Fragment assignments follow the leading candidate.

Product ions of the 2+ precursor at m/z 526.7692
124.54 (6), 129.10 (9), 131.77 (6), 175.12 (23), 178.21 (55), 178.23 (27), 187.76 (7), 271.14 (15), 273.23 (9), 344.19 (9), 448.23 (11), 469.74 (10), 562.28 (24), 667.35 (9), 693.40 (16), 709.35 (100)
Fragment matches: 175.12 [y1 +R]; 448.23 [y3 +LC(cam)]; 562.28 [y4 +N]; 709.35 [y5 +F]; 344.19 [b2 +TK(gg)]
Sequence: TK(gg)FNLC(cam)R
Certainty: 99%
Could also be: none in contention
Chemical formula: C44H73N15O13S | Precursor error: +0.5 ppm | Intensity explained: 50% | Bond coverage: 4 of 6 | Residues the ladder does not order: T1-K2, L5-C6

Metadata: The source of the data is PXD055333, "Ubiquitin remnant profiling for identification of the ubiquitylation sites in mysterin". The analysed material came from Homo sapiens. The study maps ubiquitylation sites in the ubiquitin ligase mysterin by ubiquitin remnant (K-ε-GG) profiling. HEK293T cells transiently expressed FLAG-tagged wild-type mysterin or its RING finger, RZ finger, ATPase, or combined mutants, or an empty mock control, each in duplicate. Sample details: strain: HEK293T; material: cells; extract: K-ε-GG ubiquitin remnant peptide enrichment. Proteins were cut into peptides with trypsin. MS instrument: Orbitrap Fusion Lumos | fragmentation: HCD.